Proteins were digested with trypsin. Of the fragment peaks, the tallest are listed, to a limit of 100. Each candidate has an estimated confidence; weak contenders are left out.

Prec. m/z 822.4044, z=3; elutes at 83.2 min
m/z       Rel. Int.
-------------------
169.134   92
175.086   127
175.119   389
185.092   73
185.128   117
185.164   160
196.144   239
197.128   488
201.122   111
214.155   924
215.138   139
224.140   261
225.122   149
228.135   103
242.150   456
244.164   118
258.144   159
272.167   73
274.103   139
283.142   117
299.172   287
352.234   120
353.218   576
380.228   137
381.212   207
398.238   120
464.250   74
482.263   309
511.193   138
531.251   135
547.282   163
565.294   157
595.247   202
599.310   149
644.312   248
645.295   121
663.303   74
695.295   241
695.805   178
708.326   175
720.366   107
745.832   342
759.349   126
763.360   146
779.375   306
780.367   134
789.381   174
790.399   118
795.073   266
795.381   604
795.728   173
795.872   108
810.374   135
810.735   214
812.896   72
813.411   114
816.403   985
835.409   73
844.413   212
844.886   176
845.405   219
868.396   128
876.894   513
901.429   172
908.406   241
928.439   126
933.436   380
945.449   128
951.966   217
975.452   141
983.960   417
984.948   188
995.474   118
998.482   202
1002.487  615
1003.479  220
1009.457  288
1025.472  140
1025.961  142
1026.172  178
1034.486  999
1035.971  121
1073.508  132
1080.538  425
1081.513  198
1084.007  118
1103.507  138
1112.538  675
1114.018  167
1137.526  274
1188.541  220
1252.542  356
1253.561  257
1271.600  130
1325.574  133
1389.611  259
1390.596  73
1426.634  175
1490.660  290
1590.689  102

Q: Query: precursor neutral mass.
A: 2464.191 Da, i.e. (m/z − 1.00728) × 3.

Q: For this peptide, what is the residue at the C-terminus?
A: Arginine, written R.

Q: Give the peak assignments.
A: 175.119: y1 +R; 595.247: y5; 708.326: y6 +L; 779.375: y7 +A; 908.406: y8 +E; 1009.457: y9 +T; 1137.526: y10 +Q; 1252.542: y11 +D; 1389.611: y12 +H; 695.295: y12^2; 1490.660: y13 +T; 745.832: y13^2; 876.894: y15^2 +YV; 933.436: y16^2 +L; 983.960: y17^2 +T; 1034.486: y18^2 +T; 1084.007: y19^2 +V; 1112.538: y20^2 +G; 242.150: b2 +QL; 299.172: b3 +G; 398.238: b4 +V; 531.251: y5-64; 844.413: y8-64; 1188.541: y11-64; 663.303: y12-64^2; 868.396: y15-17^2; 951.966: y17-64^2; 975.452: y17-17^2; 1002.487: y18-64^2; 1025.472: y18-18^2; 1025.961: y18-17^2; 1103.507: y20-18^2; 224.140: b2-18; 225.122: b2-17; 380.228: b4-18; 381.212: b4-17; 482.263: b5-17; 720.366: b13-17^2; 835.409: b15-17^2; 214.155: a2; 816.403: parent-18^3; 185.128: int AL; 197.128: int TL-18; 201.122: int VT; 215.138: int TL; 258.144: int GVT

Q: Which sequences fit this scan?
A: {"QLGVTTLYVTHDQTEALTM[Oxidation]GDR": "99%"}

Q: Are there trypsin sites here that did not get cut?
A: It has none.